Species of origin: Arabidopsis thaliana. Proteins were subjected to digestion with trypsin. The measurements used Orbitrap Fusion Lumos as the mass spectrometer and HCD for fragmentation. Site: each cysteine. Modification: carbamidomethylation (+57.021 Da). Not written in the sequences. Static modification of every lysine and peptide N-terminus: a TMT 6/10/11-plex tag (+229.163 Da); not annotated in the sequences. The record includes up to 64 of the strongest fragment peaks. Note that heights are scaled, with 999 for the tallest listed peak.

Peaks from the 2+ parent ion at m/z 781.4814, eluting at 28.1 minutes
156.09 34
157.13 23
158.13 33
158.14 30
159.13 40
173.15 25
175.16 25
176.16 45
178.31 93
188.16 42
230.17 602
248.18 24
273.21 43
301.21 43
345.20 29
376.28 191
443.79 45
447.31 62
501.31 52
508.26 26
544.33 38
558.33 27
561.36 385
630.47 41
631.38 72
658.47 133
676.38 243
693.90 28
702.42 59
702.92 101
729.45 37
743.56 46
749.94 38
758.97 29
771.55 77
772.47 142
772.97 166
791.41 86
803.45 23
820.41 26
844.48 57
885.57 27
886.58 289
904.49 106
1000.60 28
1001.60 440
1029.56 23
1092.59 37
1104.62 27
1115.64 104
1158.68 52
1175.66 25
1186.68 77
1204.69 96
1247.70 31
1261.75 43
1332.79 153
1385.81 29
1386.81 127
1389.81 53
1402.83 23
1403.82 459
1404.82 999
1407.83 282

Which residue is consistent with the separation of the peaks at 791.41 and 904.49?
The two peaks differ by 113.08; this matches leucine or isoleucine (L/I), residue mass 113.08.

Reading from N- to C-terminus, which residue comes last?
Lysine, i.e. K.

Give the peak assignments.
y1 at 376.28 | y2 at 447.31 | y3 at 561.36 | y4 at 676.38 | y5 at 791.41 | y6 at 904.49 | y7 at 1261.75 | y7++ at 631.38 | b1 at 301.21 | b2 at 658.47 | b3 at 771.55 | b4 at 886.58 | b4++ at 443.79 | b5 at 1001.60 | b5++ at 501.31 | b6 at 1115.64 | b6++ at 558.33 | b7 at 1186.68 | y3-NH3 at 544.33 | a1 at 273.21 | a2 at 630.47 | a3 at 743.56 | a7 at 1158.68 | prec-H2O++ at 772.47 | prec-NH3++ at 772.97 | whole tag at 230.17

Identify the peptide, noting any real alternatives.
- AKLDDNAK, probability 99%

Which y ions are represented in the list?
y1, y2, y3, y4, y5, y6 and y7.